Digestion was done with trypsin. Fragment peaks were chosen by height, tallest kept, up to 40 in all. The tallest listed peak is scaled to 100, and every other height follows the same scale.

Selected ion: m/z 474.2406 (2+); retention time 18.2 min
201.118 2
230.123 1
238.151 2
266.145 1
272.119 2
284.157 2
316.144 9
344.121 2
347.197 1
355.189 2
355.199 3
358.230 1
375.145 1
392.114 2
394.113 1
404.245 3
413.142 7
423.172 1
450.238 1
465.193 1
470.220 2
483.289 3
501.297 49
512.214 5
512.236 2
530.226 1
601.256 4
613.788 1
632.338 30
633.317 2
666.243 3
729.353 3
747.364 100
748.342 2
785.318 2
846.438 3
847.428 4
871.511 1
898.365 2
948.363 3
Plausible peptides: {"TVDMPSVAK": "99%"}
Modified residues: none; Elemental formula: C40H70N10O14S; Monoisotopic mass: 946.4794 Da; Precursor mass error: -13.4 ppm; Measured neutral mass: 946.467 Da; Stretches of unproven order: S6-K9
Peaks accounted for: 404.245 = y4, 501.297 = y5, 632.338 = y6, 747.364 = y7, 846.438 = y8, 201.118 = b2, 316.144 = b3, 483.289 = y5-H2O, 729.353 = y7-H2O, 266.145 = int(PSV-H2O), 284.157 = int(PSV), 344.121 = int(DMP)